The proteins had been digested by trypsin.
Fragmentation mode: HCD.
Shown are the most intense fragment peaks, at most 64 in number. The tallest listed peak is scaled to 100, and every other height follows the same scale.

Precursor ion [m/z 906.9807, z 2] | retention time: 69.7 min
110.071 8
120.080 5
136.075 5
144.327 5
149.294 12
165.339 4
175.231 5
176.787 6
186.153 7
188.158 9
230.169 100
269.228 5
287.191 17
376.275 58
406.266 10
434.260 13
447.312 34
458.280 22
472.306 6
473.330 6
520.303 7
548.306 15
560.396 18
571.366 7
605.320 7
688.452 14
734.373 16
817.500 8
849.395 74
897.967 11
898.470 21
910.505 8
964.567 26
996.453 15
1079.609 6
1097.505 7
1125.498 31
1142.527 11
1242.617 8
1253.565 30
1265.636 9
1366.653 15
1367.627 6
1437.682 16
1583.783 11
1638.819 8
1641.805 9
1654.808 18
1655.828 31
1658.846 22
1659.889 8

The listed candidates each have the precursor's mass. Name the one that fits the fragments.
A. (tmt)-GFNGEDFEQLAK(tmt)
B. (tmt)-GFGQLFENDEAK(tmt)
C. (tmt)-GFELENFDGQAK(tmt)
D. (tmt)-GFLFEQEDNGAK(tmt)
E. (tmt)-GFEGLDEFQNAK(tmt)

A, sequence (tmt)-GFNGEDFEQLAK(tmt).

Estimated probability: 99%
Assignments: 376.275 is y1; 447.312 is y2; 560.396 is y3; 688.452 is y4; 817.500 is y5; 964.567 is y6; 1079.609 is y7; 1265.636 is y9; 287.191 is b1; 434.260 is b2; 548.306 is b3; 605.320 is b4; 734.373 is b5; 849.395 is b6; 996.453 is b7; 1125.498 is b8; 1253.565 is b9; 1366.653 is b10; 1437.682 is b11; 406.266 is a2; 520.303 is a3; 1097.505 is a8; 897.967 is precursor-H2O++; 898.470 is precursor-NH3++; 120.080 is imm F; 230.169 is tag ion